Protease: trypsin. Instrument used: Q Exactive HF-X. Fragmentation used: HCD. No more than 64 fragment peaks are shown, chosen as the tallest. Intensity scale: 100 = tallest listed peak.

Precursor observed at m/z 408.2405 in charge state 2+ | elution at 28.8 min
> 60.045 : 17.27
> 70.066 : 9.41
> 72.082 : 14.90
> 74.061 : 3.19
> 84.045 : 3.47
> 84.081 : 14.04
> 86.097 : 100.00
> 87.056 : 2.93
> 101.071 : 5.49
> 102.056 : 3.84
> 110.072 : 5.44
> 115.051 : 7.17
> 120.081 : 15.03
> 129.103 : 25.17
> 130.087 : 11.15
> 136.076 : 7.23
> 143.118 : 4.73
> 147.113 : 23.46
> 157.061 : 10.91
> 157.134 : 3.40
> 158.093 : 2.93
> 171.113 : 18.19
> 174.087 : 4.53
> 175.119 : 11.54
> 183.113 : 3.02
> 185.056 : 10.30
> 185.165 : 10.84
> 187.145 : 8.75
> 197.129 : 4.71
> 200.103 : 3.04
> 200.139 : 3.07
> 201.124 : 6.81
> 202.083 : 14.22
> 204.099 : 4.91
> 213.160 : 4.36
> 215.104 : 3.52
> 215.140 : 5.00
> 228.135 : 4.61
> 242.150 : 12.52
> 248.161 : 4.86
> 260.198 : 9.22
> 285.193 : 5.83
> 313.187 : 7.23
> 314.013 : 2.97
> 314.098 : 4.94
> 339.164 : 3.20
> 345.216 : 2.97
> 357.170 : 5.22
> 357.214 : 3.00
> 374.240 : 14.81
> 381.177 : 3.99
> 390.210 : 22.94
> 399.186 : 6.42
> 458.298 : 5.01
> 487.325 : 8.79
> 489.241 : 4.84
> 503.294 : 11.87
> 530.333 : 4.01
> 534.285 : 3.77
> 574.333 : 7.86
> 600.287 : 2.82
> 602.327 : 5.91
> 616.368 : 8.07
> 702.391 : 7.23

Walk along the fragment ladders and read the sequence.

A precursor at m/z 408.2405 with charge 2+ means a neutral mass of 814.466 Da.

y-ion ladder, read starting at the C-terminus, from H2O plus a proton (19.018):
y1 175.119: +156.101 = R
y(n) 390.210: +215.091 = tentatively N + T, or Q + S, order unknown
y(n) 503.294: +113.084 = L/I
y(n) 574.333: +71.039 = A
y(n) 702.391: +128.058 = tentatively Q, or A + G, order unknown
How far from the last y ion to MH+? 113.08 = L/I

b ladder from the N-terminus, baseline proton = 1.007:
b2 171.113: +170.106 = tentatively A + V, or G + L/I, order unknown
b3 242.150: +71.037 = A
b4 313.187: +71.037 = A

Between the cleavages of b 171.113 and y 702.391, by the precursor mass: 57.02 = G

These steps get as far as LGAAL<gap 215.091>R, leaving the gaps open. L is written for L/I.

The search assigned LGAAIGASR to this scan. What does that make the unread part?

215.091 = GAS (calculated 215.091)
Calculated mass 814.466 Da; observed 814.466 Da.

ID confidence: 99%
Explained peaks: 60.045 (Imm-S); 86.097 (Imm-L/I); 143.118 (a2); 158.093 (y1-NH3); 171.113 (b2); 175.119 (y1); 200.103 (int(GAA)); 242.150 (b3); 285.193 (a4); 313.187 (b4); 390.210 (y4); 503.294 (y5); 574.333 (y6); 702.391 (y8)